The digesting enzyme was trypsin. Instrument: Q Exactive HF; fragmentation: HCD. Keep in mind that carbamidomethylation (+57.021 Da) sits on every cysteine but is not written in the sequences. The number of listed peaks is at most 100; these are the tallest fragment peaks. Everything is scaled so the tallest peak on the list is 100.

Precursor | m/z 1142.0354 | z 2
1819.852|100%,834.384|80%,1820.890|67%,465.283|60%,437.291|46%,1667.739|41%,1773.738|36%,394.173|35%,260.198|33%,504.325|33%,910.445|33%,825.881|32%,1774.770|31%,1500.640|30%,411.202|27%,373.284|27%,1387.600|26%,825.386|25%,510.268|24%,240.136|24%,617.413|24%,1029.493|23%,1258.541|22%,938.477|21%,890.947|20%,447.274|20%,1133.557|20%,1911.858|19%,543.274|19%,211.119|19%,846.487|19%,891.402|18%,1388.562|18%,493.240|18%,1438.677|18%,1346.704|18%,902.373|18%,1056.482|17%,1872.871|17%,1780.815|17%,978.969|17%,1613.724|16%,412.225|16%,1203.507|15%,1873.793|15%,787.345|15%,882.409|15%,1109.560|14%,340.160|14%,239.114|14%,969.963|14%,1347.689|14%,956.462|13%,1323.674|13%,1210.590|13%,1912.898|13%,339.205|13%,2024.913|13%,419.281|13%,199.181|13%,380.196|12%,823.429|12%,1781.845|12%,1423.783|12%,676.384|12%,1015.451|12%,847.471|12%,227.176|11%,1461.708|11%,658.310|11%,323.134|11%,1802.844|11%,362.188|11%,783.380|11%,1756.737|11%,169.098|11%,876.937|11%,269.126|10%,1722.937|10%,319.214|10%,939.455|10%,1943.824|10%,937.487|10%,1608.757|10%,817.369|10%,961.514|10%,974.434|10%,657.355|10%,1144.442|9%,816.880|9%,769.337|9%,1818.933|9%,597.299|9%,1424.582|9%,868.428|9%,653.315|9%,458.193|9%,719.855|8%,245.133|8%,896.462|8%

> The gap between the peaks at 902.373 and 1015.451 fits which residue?
It works out to 113.078, which fits leucine or isoleucine (L/I) (residue mass 113.084).

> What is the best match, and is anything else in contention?
1) GNPAAVCLLENELDEDMHQK | 99%

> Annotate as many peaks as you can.
mz,ion
240.136,int PAA
269.126,b3
323.134,b4-NH3
339.205,int PAAV
340.160,b4
394.173,b5-NH3
411.202,b5
412.225,y3
493.240,b6-NH3
510.268,b6
543.274,y4
658.310,y5
769.337,y6-H2O
783.380,b8
787.345,y6
896.462,b9
902.373,y7
1015.451,y8
1056.482,y18^2+
1258.541,y10
1387.600,y11
1500.640,y12
1613.724,y13
1756.737,y14-NH3
1872.871,y15